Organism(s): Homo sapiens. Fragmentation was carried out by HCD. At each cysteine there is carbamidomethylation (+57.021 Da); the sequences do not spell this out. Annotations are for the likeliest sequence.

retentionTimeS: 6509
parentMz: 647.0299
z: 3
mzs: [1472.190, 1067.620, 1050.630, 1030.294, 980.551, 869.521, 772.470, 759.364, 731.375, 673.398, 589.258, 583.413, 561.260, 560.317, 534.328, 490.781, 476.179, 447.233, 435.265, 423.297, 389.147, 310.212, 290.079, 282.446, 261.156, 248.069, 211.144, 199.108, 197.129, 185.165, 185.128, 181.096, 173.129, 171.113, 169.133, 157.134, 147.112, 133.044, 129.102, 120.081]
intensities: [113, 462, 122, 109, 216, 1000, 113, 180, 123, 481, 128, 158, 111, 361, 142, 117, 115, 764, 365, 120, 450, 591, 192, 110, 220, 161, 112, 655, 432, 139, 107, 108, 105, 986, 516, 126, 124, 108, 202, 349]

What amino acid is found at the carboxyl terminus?
Lysine [K].

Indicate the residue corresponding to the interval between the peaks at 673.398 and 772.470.
The residue mass of valine (V) is 99.068, which matches the gap of 99.072.

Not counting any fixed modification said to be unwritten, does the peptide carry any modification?
Nope.

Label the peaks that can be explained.
147.112 -> y_1, 261.156 -> y_2, 447.233 -> y_3, 560.317 -> y_4, 673.398 -> y_5, 772.470 -> y_6, 869.521 -> y_7, 435.265 -> y_7^2+, 1067.620 -> y_9, 589.258 -> b_5, 759.364 -> b_7, 129.102 -> y_1-H2O, 173.129 -> a_2, 731.375 -> a_7, 310.212 -> int. PVL, 389.147 -> int. CEV, 423.297 -> int. PVLI, 476.179 -> int. SCEV, 133.044 -> immonium C(cam)

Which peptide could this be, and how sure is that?
LSCEVIGIPTPVLIWNK - 0.99

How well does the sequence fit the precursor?
The error is +1.6 ppm relative to the theoretical m/z of 647.0289.

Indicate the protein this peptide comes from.
Insulin-like growth factor-binding protein 7 (IGFBP7, Q16270), residues 179 to 195.

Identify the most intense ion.
At m/z 869.521 the ion is y_7, which denotes the last 7 residues (PVLIWNK), charge 1+.

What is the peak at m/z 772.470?
The peak at m/z 772.470 is the ion y_6, which here means the last 6 residues (VLIWNK), charge 1+.